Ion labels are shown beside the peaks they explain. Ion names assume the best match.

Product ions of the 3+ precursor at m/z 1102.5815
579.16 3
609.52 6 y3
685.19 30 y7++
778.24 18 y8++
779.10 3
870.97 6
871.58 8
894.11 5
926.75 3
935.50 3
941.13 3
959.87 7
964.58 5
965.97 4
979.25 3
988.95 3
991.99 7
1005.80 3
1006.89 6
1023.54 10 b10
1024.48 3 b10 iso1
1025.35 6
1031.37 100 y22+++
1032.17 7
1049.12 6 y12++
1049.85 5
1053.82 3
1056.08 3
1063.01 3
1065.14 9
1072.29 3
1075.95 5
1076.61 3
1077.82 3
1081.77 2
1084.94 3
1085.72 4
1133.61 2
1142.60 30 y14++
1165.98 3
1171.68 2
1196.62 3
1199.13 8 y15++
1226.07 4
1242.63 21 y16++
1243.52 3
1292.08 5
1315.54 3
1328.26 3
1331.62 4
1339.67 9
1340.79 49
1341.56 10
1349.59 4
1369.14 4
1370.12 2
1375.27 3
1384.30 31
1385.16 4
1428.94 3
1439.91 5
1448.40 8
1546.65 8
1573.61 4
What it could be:
* NTPVQSPVSLGEDLQWWPDK(tmtpro)DGTK(tmtpro): 99%
Modifications: a TMTpro tag on K20 and a TMTpro tag on K24; Formula: C136[13C]14H231N33[15N]4O46; Explained intensity: 43%; Bonds covered: 8 of 23; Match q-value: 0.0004; Source protein: E3 ubiquitin-protein ligase UBR5 (UBR5, O95071); Residues: 347-370; Species: Homo sapiens; Order not fixed by the main ion series: N1-T2, P3-V8, G11-E12, D13-W16, P18-D21, G22-K24

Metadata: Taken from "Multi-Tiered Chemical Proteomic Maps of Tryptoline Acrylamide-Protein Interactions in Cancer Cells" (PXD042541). Sample source (organism): Homo sapiens. Conditions of this sample: strain: Ramos; material: cells. Protease for the digest: trypsin. Fragmentation type: CID. Fragment masses are of low resolution, good to about 0.5 m/z.